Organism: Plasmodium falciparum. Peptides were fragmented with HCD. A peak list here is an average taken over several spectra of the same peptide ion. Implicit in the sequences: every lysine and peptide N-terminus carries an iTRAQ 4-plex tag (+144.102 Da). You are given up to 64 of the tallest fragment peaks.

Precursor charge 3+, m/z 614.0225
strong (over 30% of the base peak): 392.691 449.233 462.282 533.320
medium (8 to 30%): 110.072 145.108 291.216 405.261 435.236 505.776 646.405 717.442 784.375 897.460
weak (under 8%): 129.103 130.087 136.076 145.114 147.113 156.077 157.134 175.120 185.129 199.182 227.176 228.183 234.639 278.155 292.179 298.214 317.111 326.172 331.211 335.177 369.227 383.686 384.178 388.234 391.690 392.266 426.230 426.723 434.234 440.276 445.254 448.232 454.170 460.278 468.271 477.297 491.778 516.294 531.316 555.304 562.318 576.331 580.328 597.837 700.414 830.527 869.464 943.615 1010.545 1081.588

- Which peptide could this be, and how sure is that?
  SVHSNDIIIALAGNK
Conf.: confident

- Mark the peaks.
  110.072 = imm(H) | 145.108 = tag ion | 157.134 = int(IA-CO) | 185.129 = int(IA) | 199.182 = int(II-CO) | 227.176 = int(II) | 234.639 = b3(2+) | 278.155 = b4(2+) | 291.216 = y1 | 298.214 = int(IIA) | 317.111 = int(SND) | 326.172 = b5-H2O(2+) | 331.211 = b2 | 335.177 = b5(2+) | 383.686 = b6-H2O(2+) | 384.178 = b6-NH3(2+) | 388.234 = y2-NH3 | 392.691 = b6(2+) | 405.261 = y2 | 440.276 = a3 | 445.254 = y3-NH3 | 449.233 = b7(2+) | 454.170 = int(HSND) | 462.282 = y3 | 468.271 = b3 | 505.776 = b8(2+) | 516.294 = y4-NH3 | 533.320 = y4 | 555.304 = b4 | 562.318 = b9(2+) | 597.837 = b10(2+) | 646.405 = y5 | 700.414 = y6-NH3 | 717.442 = y6 | 784.375 = b6 | 830.527 = y7 | 869.464 = a7 | 897.460 = b7 | 943.615 = y8 | 1010.545 = b8

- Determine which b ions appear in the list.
  b2, b3, b4, b5, b6, b7, b8, b9 and b10.

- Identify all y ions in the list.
  y1, y2, y3, y4, y5, y6, y7 and y8.

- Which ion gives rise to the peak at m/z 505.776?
  You are looking at b8(2+) at m/z 505.776, which corresponds to the first 8 residues (SVHSNDII), charge 2+.